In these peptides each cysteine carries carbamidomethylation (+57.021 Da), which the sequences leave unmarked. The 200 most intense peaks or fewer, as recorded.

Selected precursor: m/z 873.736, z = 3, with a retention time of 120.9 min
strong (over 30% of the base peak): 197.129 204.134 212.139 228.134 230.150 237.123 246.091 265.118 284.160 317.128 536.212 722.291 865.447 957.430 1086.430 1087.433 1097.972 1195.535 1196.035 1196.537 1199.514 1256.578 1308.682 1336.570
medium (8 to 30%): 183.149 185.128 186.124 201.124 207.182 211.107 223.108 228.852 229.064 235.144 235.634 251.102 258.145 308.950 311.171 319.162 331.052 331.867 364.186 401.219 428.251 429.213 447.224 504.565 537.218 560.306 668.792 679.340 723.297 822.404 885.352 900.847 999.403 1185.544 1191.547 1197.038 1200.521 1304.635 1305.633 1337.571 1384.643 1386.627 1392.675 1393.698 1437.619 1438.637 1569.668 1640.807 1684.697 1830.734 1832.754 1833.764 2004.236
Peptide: TKPVSYLFDMTHLSNYWGCDGK
Estimated confidence: almost certain, 99%
Molecular formula: C118H171N29O35S2
Calculated monoisotopic mass: 2618.1934 Da
Share of listed intensity explained: 48%
Cleavages seen: 11 of 21
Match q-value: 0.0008
Interpreted peaks: 186.124 (y2-H2O) | 204.134 (y2) | 212.139 (b2-H2O) | 230.150 (b2) | 284.160 (internal PVS) | 319.162 (y3) | 364.186 (internal SYL) | 447.224 (internal PVSY) | 536.212 (y5) | 537.218 (y5 M+1) | 560.306 (internal PVSYL) | 668.792 (y11^2+) | 722.291 (y6) | 723.297 (y6 M+1) | 885.352 (y7) | 999.403 (y8) | 1086.430 (y9) | 1087.433 (y9 M+1) | 1195.535 (y20^2+) | 1196.035 (y20^2+ M+1) | 1196.537 (y20^2+ M+2) | 1197.038 (y20^2+ M+3) | 1199.514 (y10) | 1200.521 (y10 M+1) | 1336.570 (y11) | 1337.571 (y11 M+1) | 1437.619 (y12)

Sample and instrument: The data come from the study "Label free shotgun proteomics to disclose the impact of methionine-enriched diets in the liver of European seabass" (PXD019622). This sample is of Dicentrarchus labrax origin. Conditions of this sample: material: liver; time: 85 days of feeding. Cleavage enzyme: trypsin. Data acquired on Q Exactive.